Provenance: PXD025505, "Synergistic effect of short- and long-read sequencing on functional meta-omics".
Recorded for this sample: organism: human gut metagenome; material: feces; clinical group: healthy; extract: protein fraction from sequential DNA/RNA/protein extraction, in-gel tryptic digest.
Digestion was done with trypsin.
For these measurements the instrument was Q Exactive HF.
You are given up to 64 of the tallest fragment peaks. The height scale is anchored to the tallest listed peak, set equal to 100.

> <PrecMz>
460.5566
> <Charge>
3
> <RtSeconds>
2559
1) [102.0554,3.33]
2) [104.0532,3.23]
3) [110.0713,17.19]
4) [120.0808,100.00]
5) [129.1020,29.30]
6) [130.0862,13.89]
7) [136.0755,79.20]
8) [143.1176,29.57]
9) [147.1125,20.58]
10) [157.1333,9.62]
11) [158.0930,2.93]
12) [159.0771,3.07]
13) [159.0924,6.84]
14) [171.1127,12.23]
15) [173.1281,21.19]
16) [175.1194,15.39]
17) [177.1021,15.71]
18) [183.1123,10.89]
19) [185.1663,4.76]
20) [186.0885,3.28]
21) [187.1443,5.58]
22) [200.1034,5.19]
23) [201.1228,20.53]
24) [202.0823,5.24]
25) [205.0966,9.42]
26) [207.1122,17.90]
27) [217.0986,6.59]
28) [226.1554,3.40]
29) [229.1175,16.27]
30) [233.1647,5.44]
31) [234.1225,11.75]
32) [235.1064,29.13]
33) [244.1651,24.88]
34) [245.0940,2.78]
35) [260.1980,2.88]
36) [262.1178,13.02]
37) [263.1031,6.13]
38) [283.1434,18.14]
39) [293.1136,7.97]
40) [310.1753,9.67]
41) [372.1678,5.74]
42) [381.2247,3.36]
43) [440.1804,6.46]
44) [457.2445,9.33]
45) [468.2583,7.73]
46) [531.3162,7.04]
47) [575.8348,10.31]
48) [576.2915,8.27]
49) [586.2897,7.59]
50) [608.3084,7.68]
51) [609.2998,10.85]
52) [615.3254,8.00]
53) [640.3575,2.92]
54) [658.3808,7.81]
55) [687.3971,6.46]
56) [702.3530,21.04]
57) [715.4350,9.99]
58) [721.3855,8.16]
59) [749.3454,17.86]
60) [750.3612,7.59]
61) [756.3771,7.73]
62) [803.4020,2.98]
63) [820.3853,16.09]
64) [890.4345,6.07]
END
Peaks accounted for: 147.11 (y1 +K), 244.17 (y2 +P), 381.22 (y3 +H), 468.26 (y4 +S), 615.33 (y5 +F), 702.35 (y6 +S), 803.40 (y7 +T), 890.43 (y8 +S), 229.12 (b2 +LD), 129.10 (y1-H2O), 130.09 (y1-NH3), 226.16 (y2-H2O), 201.12 (a2), 372.17 (internal-FSH), 110.07 (imm. H), 120.08 (imm. F)
Leading candidate: LDFNSTSFSHPK
Estimated confidence: near certain
Close rivals: none
Modified residues: none; Formula: C62H90N16O20; Calculated monoisotopic mass: 1378.6517 Da; Bonds covered: 9 of 11; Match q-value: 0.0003; Stretches of unproven order: L1-D2, F3-N4